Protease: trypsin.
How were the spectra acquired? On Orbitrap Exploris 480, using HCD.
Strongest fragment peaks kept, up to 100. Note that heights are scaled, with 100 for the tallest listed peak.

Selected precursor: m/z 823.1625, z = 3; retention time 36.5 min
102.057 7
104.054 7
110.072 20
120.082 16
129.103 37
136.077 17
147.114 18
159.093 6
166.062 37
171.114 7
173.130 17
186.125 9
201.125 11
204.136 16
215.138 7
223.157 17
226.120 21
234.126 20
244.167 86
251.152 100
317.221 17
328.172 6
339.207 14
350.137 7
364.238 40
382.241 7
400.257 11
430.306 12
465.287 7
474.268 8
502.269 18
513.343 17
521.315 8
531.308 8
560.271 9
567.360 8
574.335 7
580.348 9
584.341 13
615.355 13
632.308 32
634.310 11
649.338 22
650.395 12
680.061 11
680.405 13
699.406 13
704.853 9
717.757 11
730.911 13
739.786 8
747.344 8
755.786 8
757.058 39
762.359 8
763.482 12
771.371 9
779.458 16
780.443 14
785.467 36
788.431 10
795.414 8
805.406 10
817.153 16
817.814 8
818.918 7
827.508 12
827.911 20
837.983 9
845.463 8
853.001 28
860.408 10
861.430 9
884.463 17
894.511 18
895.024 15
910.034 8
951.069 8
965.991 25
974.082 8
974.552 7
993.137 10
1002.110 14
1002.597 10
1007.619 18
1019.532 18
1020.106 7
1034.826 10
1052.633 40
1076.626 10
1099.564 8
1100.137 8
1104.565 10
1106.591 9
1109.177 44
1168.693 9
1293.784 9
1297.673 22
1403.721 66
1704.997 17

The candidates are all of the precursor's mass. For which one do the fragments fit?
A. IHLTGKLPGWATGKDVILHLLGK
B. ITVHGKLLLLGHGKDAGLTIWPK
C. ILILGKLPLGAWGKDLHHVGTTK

IHLTGKLPGWATGKDVILHLLGK, listed as A.

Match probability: 99%
Labelled peaks:
- 251.15: b2
- 1109.18: y21(2+)
- 1052.63: y20(2+)
- 364.24: b3
- 129.10: y1-H2O
- 785.47: y22(3+)
- 853.00: y16(2+)
- 110.07: immonium H
- 1007.62: y9
- 894.51: b17(2+)
- 147.11: y1
- 317.22: y3
- 223.16: a2
- 1705.00: y16
- 817.15: precursor-H2O(3+)
- 204.14: y2
- 1002.11: y19(2+)
- 730.91: b14(2+)
- 763.48: b7
- 650.40: b6
- 430.31: y4
- 400.26: LTGK internal
- 788.43: b15(2+)
- 1293.78: y12
- 186.13: y2-H2O
- 837.98: b16(2+)
- 1168.69: y22-H2O(2+)
- 739.79: y21(3+)
- 567.36: y5
- 951.07: b18(2+)
- 1100.14: y21-H2O(2+)
- 382.24: b7(2+)
- 465.29: b4
- 159.09: immonium W